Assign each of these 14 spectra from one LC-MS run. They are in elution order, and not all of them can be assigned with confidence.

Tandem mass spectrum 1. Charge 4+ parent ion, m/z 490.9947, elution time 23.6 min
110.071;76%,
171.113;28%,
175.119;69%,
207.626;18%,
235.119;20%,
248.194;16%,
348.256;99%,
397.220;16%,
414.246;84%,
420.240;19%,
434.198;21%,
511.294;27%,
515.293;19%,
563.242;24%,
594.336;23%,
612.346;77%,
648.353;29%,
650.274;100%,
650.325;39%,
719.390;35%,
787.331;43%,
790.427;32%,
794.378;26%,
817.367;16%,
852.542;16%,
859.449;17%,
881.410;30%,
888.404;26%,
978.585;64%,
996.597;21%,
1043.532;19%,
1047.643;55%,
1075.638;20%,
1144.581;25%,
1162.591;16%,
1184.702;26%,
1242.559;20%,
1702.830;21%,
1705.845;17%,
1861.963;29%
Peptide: [+304.2071]-S[+79.9663]HHAASTTTAPTPAAR [almost certain]
Chemical formula: C73[13C]7H131N24[15N]2O29P
Precursor neutral mass: 1959.950 Da
Peak labels:
  414.246 y4
  612.346 y6
  110.071 Imm-H
  175.119 y1
  719.390 b4-H3PO4
  790.427 b5-H3PO4
  648.353 b3-H3PO4
  511.294 b2-H3PO4
  888.404 b5
  594.336 y6-H2O
  515.293 y5
  207.626 y4(2+)
  817.367 b4
  397.220 y4-NH3

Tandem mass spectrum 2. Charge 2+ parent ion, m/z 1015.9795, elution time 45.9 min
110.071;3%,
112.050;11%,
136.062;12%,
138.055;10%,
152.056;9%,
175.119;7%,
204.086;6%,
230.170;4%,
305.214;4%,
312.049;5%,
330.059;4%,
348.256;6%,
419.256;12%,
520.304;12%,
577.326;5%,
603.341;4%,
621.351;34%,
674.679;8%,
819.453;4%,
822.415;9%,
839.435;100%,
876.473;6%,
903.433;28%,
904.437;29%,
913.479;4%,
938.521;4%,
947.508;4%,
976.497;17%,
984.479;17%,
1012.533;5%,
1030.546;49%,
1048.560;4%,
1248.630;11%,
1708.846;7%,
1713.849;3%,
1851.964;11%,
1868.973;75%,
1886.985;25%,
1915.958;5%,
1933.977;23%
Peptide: [+304.2071]-NTTPTGAT[+79.9663]PPAGM[+15.9949]ASTR [highly likely]
Chemical formula: C74[13C]7H137N22[15N]2O32PS
Precursor neutral mass: 2029.944 Da
Peak labels:
  839.435 y9-CH4SO
  1030.546 b8-H3PO4
  621.351 b3
  904.437 y9 iso1
  903.433 y9
  419.256 b1
  520.304 b2
  175.119 y1
  876.473 b6
  947.508 b7
  603.341 b3-H2O
  305.214 cleaved tag
  819.453 b5

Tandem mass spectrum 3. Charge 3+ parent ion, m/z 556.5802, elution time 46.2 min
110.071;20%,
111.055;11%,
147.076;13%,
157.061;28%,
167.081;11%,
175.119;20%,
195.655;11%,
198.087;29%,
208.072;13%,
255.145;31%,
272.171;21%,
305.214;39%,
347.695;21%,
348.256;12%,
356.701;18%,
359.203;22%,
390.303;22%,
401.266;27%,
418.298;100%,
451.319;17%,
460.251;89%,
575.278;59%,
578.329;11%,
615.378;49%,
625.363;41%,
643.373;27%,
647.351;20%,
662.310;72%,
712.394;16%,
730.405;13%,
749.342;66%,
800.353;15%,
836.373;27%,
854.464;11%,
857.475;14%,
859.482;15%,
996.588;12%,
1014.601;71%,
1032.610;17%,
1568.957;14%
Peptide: [+304.2071]-LC[+57.0215]S[+79.9663]SSSSDTSPR [more likely than not]; or [+304.2071]-LC[+57.0215]SS[+79.9663]SSSDTSPR [less likely]
Precursor neutral mass: 1666.719 Da
Peak labels for the first candidate:
  418.298 b1
  460.251 y4
  662.310 y6
  749.342 y7
  575.278 y5
  305.214 cleaved tag
  255.145 y2-NH3
  836.373 y8
  390.303 a1
  359.203 y3
  272.171 y2
  175.119 y1
  647.351 b3-H3PO4
  578.329 b2

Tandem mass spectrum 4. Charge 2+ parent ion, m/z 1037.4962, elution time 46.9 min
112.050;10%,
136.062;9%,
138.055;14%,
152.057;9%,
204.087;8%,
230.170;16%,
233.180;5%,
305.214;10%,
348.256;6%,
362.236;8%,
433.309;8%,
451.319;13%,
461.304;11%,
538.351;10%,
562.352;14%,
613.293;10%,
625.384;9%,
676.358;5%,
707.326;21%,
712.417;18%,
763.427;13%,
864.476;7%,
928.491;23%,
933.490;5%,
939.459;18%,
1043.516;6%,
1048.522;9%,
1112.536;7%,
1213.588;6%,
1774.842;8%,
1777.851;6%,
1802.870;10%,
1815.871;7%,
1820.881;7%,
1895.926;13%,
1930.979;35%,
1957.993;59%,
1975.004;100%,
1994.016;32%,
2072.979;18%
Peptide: [+304.2071]-GVTSNTS[+79.9663]DSESSSK[+304.2071] [almost certain]
Chemical formula: C68[13C]14H139N18[15N]4O37P
Precursor neutral mass: 2072.978 Da
Peak labels:
  928.491 y6
  712.417 y4
  562.352 b3
  763.427 b5
  451.319 y1
  461.304 b2
  305.214 cleaved tag
  538.351 y2
  625.384 y3
  1048.522 b8-H3PO4
  433.309 a2
  362.236 b1
  1112.536 y8-H3PO4
  864.476 b6
  1043.516 y7
  1213.588 y9-H3PO4
  933.490 b7-H3PO4

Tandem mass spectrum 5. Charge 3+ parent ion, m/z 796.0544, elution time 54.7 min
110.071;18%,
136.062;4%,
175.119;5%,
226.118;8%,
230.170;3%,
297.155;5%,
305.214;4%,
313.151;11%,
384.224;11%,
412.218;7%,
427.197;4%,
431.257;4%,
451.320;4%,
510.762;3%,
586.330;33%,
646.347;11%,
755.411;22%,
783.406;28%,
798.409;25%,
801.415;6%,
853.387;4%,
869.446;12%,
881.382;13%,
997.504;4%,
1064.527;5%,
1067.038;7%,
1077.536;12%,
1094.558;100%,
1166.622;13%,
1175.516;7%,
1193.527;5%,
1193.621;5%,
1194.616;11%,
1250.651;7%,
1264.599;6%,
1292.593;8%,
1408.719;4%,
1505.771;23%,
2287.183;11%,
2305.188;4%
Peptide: [+304.2071]-GS[+79.9663]GTGHPGTGVPQAPDSPAGVR [highly likely]; or [+304.2071]-GSGT[+79.9663]GHPGTGVPQAPDSPAGVR [less likely]
Chemical formula: C91[13C]7H158N29[15N]2O36P
Precursor neutral mass: 2385.141 Da
Peak labels for the first candidate:
  1094.558 y11
  586.330 y6
  783.406 b6-H3PO4
  798.409 y8
  1505.771 y16
  110.071 Imm-H
  881.382 b6
  869.446 y9
  1077.536 y11-NH3
  646.347 b5-H3PO4
  313.151 int. PGTG
  1194.616 b11-H3PO4
  1292.593 b11
  226.118 int. PQ
  412.218 int. PGTGV
  1175.516 b10-H2O
  1250.651 y13
  1264.599 a11
  297.155 int. PQA
  1193.527 b10
  1193.621 y12
  175.119 y1
  305.214 cleaved tag
  853.387 a6
  997.504 y10
  431.257 b2-H3PO4
  1408.719 y15

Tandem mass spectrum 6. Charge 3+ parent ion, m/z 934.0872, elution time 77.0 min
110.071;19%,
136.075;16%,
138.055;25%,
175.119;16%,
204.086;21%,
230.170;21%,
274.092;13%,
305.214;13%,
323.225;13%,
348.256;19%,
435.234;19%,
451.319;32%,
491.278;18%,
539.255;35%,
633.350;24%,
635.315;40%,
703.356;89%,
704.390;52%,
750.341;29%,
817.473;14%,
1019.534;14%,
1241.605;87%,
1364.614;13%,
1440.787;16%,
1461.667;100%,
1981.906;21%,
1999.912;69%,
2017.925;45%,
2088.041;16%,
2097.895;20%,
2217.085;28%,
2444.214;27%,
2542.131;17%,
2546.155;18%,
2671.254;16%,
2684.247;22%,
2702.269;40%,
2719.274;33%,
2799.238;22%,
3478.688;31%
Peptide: [+304.2071]-GEPDPERSS[+79.9663]PPMLSADDAEYPR [more likely than not]; or [+304.2071]-GEPDPERS[+79.9663]SPPMLSADDAEYPR [less likely]
Precursor neutral mass: 2799.240 Da
Peak labels for the first candidate:
  1461.667 y13
  703.356 b4
  1241.605 b9-H3PO4
  1999.912 y18-H3PO4
  635.315 y5
  750.341 y6
  2097.895 y18
  435.234 y3
  491.278 b2
  175.119 y1
  136.075 Imm-Y
  305.214 cleaved tag
  1364.614 y12

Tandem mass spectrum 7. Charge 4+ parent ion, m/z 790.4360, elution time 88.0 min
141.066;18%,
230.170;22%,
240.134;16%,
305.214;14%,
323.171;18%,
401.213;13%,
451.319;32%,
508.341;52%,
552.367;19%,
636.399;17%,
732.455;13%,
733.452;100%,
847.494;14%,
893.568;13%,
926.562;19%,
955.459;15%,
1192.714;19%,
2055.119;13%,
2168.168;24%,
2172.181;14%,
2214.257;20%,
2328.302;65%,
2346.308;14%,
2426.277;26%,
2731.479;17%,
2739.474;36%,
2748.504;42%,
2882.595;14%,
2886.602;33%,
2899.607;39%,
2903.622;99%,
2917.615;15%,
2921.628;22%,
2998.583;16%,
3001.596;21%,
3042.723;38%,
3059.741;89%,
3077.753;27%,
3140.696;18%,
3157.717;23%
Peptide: [+304.2071]-SK[+304.2071]S[+79.9663]LADIK[+304.2071]ESMENPQGK[+304.2071] [more likely than not]; or [+304.2071]-S[+79.9663]K[+304.2071]SLADIK[+304.2071]ESMENPQGK[+304.2071] [less likely]
Precursor neutral mass: 3157.715 Da
Peak labels for the first candidate:
  733.452 y4
  2328.302 b13-H3PO4
  508.341 y2
  451.319 y1
  2426.277 b13
  2168.168 y14
  2214.257 b12-H3PO4
  1192.714 b6-H3PO4
  636.399 y3
  305.214 cleaved tag
  847.494 y5
  893.568 b3-H3PO4
  732.455 int. ADIK[+304.2071]

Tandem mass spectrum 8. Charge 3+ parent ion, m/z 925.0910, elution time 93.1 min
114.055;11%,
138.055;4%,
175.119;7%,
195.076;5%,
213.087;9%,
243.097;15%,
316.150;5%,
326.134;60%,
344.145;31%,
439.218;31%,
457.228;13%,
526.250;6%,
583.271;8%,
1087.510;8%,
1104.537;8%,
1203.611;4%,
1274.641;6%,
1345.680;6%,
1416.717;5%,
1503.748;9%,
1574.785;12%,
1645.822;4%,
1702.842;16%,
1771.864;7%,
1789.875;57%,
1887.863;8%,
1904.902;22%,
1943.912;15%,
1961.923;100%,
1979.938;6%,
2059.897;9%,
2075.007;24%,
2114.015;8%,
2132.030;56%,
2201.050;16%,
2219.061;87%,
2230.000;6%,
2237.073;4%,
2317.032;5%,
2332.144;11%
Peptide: [+42.0106]-AETLSGLGDSGAASAAAVSSAAS[+79.9663]ETGTRR [less likely]; or [+42.0106]-AETLSGLGDSGAASAAAVSS[+79.9663]AASETGTRR [less likely]; or [+42.0106]-AETLSGLGDSGAASAAAVS[+79.9663]SAASETGTRR [less likely]; or [+42.0106]-AETLSGLGDSGAASAAAVSSAASET[+79.9663]GTRR [less likely]
Precursor neutral mass: 2772.251 Da
Peak labels for the first candidate:
  1961.923 y22-H3PO4
  2219.061 y25-H3PO4
  326.134 b3-H2O
  1789.875 y20-H3PO4
  2132.030 y24-H3PO4
  344.145 b3
  439.218 b4-H2O
  2075.007 y23-H3PO4
  1904.902 y21-H3PO4
  1702.842 y19-H3PO4
  243.097 b2
  457.228 b4
  1574.785 y17-H3PO4
  2332.144 y26-H3PO4
  114.055 b1
  2059.897 y22
  1503.748 y16-H3PO4
  1104.537 y11-H3PO4
  583.271 b6-H2O
  175.119 y1
  1274.641 y13-H3PO4
  2230.000 y24
  1345.680 y14-H3PO4
  526.250 b5-H2O
  2317.032 y25
  1416.717 y15-H3PO4
  316.150 a3
  1203.611 y12-H3PO4
  1645.822 y18-H3PO4

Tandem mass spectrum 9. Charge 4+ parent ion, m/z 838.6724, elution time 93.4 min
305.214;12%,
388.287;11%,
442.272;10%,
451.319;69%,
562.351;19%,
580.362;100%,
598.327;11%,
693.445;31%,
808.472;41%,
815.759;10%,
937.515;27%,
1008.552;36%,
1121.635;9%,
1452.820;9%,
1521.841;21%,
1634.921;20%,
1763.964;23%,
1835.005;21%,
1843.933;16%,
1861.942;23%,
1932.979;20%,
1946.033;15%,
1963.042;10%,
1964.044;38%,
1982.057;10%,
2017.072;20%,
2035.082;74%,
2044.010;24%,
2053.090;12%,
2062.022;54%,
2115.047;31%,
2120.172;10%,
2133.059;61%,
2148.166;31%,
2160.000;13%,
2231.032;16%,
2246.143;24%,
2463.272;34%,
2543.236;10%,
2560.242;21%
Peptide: [+304.2071]-HSS[+79.9663]LGDHK[+304.2071]S[+79.9663]LEAEALAEDIEK[+304.2071] [about even]; or [+304.2071]-HS[+79.9663]SLGDHK[+304.2071]S[+79.9663]LEAEALAEDIEK[+304.2071] [about even]
Precursor neutral mass: 3350.660 Da
Peak labels for the first candidate:
  580.362 y2
  451.319 y1
  2133.059 b14-H3PO4
  2062.022 b13-H3PO4
  808.472 y4
  1008.552 y6
  693.445 y3
  937.515 y5
  2246.143 b15-H3PO4
  1861.942 b11-H3PO4
  1932.979 b12-H3PO4
  562.351 y2-H2O
  2231.032 b14
  2160.000 b13
  305.214 cleaved tag
  598.327 b3-H3PO4
  442.272 b1
  1452.820 b8-H3PO4
  1121.635 y7

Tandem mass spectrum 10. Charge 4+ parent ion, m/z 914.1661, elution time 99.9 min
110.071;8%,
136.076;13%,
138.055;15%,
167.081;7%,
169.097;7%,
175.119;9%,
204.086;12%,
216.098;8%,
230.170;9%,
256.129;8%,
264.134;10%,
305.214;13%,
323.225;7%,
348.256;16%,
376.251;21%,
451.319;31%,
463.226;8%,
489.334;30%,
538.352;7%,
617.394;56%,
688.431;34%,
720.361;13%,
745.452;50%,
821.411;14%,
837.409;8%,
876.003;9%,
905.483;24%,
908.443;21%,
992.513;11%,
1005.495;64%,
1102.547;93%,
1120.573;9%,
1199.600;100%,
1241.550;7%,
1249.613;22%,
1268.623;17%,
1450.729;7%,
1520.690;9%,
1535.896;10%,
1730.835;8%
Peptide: [+304.2071]-AIQAGC[+57.0215]SQEEDS[+79.9663]VSLQSLS[+79.9663]PPPSTGSLSNSR [less likely]; or [+304.2071]-AIQAGC[+57.0215]SQEEDSVS[+79.9663]LQSLS[+79.9663]PPPSTGSLSNSR [less likely]; or [+304.2071]-AIQAGC[+57.0215]SQEEDSVSLQS[+79.9663]LS[+79.9663]PPPSTGSLSNSR [less likely]
Precursor neutral mass: 3652.635 Da
Peak labels for the first candidate:
  1199.600 y12
  1102.547 y11
  1005.495 y10
  617.394 b3
  745.452 b5
  688.431 b4
  489.334 b2
  905.483 b6
  1249.613 b9
  376.251 b1
  908.443 y9
  1268.623 y13-H3PO4
  348.256 a1
  821.411 y8
  305.214 cleaved tag
  720.361 y7
  992.513 b7
  175.119 y1
  1120.573 b8
  216.098 int. SQ
  463.226 y4

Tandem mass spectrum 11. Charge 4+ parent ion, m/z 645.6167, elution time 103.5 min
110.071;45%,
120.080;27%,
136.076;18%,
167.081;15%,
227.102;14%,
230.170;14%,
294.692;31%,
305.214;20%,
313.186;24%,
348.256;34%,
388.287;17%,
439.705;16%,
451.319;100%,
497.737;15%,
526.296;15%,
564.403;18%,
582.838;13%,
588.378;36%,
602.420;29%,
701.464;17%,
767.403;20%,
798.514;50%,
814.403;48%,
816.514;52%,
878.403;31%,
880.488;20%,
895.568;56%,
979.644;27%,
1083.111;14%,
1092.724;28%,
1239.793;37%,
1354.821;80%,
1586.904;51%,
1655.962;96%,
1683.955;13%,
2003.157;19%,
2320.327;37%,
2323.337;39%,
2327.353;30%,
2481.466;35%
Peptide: [+304.2071]-LK[+304.2071]ELFDYS[+79.9663]PPLHK[+304.2071] [almost certain]
Chemical formula: C100[13C]21H191N20[15N]6O32P
Precursor neutral mass: 2578.438 Da
Peak labels:
  451.319 y1
  1354.821 b6
  895.568 y5
  1586.904 b8-H3PO4
  798.514 y4
  110.071 Imm-H
  1239.793 b5
  588.378 y2
  294.692 y2(2+)
  1092.724 b4
  120.080 Imm-F
  979.644 b3
  305.214 cleaved tag
  136.076 Imm-Y
  701.464 y3
  1683.955 b9-H3PO4

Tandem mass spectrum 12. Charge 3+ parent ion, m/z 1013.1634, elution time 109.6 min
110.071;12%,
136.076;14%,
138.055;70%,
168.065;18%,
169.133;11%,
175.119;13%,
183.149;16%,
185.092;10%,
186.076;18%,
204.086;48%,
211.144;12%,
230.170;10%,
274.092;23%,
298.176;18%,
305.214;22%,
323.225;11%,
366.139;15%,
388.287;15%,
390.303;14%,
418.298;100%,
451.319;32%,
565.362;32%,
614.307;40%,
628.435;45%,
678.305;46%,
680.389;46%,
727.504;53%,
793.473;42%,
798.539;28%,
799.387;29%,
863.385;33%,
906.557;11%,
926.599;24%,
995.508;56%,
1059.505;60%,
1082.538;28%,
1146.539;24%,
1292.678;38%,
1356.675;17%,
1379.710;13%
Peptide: [+304.2071]-IPIVAQNSEEES[+79.9663]PLSPVGQPM[+15.9949]GMAR [about even]; or [+304.2071]-IPIVAQNS[+79.9663]EEESPLSPVGQPMGM[+15.9949]AR [less likely]; or [+304.2071]-IPIVAQNS[+79.9663]EEESPLSPVGQPM[+15.9949]GMAR [less likely]
Precursor neutral mass: 3036.468 Da
Peak labels for the first candidate:
  418.298 b1
  1059.505 y10
  995.508 y10-CH4SO
  727.504 b4
  678.305 y6
  628.435 b3
  614.307 y6-CH4SO
  1292.678 y13-CH4SO
  863.385 y8
  799.387 y8-CH4SO
  1082.538 y11-CH4SO
  798.539 b5
  1146.539 y11
  926.599 b6
  305.214 cleaved tag
  298.176 int. PLS
  1356.675 y13
  390.303 a1
  175.119 y1

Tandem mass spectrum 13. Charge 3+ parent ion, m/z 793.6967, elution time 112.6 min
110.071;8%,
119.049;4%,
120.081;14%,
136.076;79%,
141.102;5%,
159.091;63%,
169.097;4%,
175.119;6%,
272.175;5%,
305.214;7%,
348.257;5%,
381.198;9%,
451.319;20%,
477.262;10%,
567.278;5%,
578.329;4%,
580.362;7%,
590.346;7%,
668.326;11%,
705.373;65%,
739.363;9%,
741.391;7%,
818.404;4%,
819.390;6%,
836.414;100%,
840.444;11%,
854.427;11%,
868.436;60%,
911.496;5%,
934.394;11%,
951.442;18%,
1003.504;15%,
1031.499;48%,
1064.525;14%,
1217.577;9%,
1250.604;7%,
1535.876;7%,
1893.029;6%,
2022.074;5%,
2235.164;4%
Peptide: [+304.2071]-GDLDYYWLDPATWHS[+79.9663]R [almost certain]
Chemical formula: C101[13C]7H149N24[15N]2O33P
Precursor neutral mass: 2378.068 Da
Peak labels:
  836.414 y7-H3PO4
  136.076 Imm-Y
  705.373 b4
  159.091 Imm-W
  868.436 b5
  1031.499 b6
  951.442 y8-H3PO4
  1003.504 a6
  1064.525 y9-H3PO4
  840.444 a5
  668.326 y5-H3PO4
  934.394 y7
  477.262 b2
  1217.577 b7
  739.363 y6-H3PO4
  381.198 y3-H3PO4
  110.071 Imm-H
  590.346 b3
  1250.604 y10-H3PO4
  305.214 cleaved tag
  175.119 y1
  141.102 int. PA-CO
  567.278 y4-H3PO4
  169.097 int. PA

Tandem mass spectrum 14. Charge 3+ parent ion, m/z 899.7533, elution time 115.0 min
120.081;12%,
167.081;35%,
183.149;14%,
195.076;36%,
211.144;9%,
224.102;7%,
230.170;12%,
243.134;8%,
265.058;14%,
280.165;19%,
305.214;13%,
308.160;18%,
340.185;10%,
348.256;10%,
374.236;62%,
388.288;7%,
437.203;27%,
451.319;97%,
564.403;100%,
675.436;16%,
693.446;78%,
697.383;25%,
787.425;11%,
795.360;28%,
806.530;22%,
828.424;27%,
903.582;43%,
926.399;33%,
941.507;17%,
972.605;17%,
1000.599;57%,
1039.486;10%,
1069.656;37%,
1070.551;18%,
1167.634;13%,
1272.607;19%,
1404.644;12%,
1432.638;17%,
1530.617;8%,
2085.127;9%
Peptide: [+304.2071]-S[+79.9663]PPEMLESDC[+57.0215]PS[+79.9663]PLELK[+304.2071] [almost certain]
Chemical formula: C98[13C]14H185N21[15N]4O42P2S2
Precursor neutral mass: 2696.238 Da
Peak labels:
  564.403 y2
  451.319 y1
  693.446 y3
  903.582 y5
  1069.656 y7-H3PO4
  926.399 b5
  795.360 b4
  828.424 b5-H3PO4
  697.383 b4-H3PO4
  806.530 y4
  1272.607 b9-H3PO4
  1070.551 b7-H3PO4
  941.507 b6-H3PO4
  1432.638 b10-H3PO4
  972.605 y6-H3PO4
  675.436 y3-H2O
  183.149 int. PL-CO
  265.058 int. PS[+79.9663]
  305.214 cleaved tag
  1167.634 y7
  1039.486 b6
  340.185 int. PLE
  211.144 int. PL
  1530.617 b10
  243.134 int. LE

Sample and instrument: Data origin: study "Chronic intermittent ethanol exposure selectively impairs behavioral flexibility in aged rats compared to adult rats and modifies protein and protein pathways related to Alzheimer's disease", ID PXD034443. The origin of the sample is Rattus norvegicus. Recorded for this sample: material: hippocampus; time: aged (70 weeks old at start); extract: phosphopeptide enrichment; tmt mix: ethanol gavage and water gavage rats; fraction: 4. Cleavage enzyme: trypsin. Data acquired on Q Exactive HF.